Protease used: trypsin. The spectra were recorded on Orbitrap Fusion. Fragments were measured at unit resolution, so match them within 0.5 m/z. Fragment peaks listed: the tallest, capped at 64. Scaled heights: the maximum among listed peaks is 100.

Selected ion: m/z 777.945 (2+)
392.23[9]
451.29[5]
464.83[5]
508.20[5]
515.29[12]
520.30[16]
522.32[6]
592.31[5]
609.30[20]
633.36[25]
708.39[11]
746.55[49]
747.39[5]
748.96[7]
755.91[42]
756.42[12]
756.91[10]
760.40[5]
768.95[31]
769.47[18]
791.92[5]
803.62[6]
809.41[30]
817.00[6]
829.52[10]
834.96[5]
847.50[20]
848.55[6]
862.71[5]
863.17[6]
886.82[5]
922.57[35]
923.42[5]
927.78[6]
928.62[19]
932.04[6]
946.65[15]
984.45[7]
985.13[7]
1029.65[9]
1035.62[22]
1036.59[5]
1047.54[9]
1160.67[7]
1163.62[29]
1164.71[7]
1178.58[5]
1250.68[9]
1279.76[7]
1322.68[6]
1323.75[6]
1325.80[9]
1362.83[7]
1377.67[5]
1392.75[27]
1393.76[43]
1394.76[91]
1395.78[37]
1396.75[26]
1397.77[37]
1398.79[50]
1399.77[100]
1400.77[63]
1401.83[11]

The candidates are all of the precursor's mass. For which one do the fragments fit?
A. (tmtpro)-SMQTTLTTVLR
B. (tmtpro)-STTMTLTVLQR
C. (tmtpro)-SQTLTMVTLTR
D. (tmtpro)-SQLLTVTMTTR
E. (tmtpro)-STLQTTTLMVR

The answer is D. The b and y ion matches total 3 for A, 3 for B, 5 for C, 16 for D and 2 for E.

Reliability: firm
Fragment annotation:
392.23 → b1
508.20 → y4
520.30 → b2
592.31 → y5-NH3
609.30 → y5
633.36 → b3
708.39 → y6
746.55 → b4
747.39 → b4 13C
768.95 → parent-H2O²⁺
809.41 → y7
829.52 → b5-H2O
847.50 → b5
848.55 → b5 13C
922.57 → y8
923.42 → y8 13C
928.62 → b6-H2O
946.65 → b6
1029.65 → b7-H2O
1035.62 → y9
1036.59 → y9 13C
1047.54 → b7
1160.67 → b8-H2O
1163.62 → y10
1164.71 → y10 13C
1178.58 → b8
1279.76 → b9
1362.83 → b10-H2O